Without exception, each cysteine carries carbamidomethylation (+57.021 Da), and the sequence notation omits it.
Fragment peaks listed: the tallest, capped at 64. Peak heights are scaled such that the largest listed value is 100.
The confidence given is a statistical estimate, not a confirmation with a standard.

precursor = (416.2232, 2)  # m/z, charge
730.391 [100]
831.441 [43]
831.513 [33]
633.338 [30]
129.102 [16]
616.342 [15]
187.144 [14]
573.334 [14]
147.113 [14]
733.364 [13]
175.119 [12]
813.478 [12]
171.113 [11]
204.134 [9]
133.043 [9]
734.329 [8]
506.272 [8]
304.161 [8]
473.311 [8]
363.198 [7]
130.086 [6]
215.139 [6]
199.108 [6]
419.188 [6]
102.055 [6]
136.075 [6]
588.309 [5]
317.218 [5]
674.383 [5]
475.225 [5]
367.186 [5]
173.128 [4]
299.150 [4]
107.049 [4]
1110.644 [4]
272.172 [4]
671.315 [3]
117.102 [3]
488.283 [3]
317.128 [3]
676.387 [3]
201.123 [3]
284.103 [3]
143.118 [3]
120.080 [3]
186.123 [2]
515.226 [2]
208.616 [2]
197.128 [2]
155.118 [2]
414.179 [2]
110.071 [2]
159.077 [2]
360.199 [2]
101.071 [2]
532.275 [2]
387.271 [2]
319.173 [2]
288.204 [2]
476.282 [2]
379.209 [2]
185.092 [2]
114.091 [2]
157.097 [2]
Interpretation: TPCGVLGK, probability 0.99
PTMs: only the fixed ones; Molecular formula: C35H62N10O11S; Mass error: -0.2 ppm; Explained intensity: 50%; Bond coverage: 6 of 7; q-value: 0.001; Protein: Nuclear pore complex protein Nup136b (NbNup136b, W6JLY3); Precursor neutral mass: 830.432 Da; Order taken from the database: G4-V5
Fragment assignments: {"y1-H2O": 129.102, "y1-NH3": 130.086, "imm(C(cam))": 133.043, "y1": 147.113, "a2": 171.113, "y2-H2O": 186.123, "b2": 199.108, "y2": 204.134, "internal CGV": 317.128, "y3": 317.218, "internal PCGV": 414.179, "y5": 473.311, "b5": 515.226, "y6": 633.338, "y7": 730.391, "prec": 831.441}

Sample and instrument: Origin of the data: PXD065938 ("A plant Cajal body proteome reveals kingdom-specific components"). Biological source: Nicotiana benthamiana. Experimental condition: material: leaf nuclear fractions and isolated Cajal bodies; extract: fluorescence-activated sorted nuclei and particles, crosslink reversed; method: label-free, Orbitrap Exploris 480, top20 HCD; pooled peak list. Proteolysis: trypsin. Note that fragments of known charge are reported as if singly charged.